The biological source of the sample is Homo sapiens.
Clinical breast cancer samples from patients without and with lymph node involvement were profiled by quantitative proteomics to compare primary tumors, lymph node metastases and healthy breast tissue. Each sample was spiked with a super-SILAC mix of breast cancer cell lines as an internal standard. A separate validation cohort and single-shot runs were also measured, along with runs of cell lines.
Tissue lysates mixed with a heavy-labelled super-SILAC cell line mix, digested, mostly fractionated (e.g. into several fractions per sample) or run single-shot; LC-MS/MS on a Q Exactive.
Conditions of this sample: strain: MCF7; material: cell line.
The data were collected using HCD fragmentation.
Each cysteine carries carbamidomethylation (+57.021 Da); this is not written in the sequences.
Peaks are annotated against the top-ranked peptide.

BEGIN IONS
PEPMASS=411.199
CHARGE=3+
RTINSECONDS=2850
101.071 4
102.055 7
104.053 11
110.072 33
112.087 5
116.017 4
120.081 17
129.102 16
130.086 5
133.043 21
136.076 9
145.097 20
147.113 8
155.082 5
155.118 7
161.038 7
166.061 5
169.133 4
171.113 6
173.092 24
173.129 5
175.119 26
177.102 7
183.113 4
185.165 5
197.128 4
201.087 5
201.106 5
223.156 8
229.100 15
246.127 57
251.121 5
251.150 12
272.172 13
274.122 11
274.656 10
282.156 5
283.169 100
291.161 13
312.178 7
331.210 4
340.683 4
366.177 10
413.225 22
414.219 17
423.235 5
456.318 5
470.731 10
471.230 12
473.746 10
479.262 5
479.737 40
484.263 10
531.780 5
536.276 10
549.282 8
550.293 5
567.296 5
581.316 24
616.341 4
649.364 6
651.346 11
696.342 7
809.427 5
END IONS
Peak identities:
175.12	y1
272.17	y2
283.17	y4++
340.68	y5++
414.22	y6++
479.74	y7++
536.28	y8++
274.12	b2
274.66	y4-NH3++
470.73	y7-H2O++
133.04	a1
246.13	a2
104.05	immonium M
110.07	immonium H
112.09	immonium R-NH3
120.08	immonium F
471.23	y7-H2O++ isotope
Proposed peptide: CLMFDHRPR
Certainty: 0.99
Explained intensity: 51%
Source protein: Threonine--tRNA ligase 1, cytoplasmic (TARS1, P26639)
Location: 417-425
Species: Homo sapiens
Precursor neutral mass: 1230.575 Da
Residues whose order the peaks leave open: H6-R7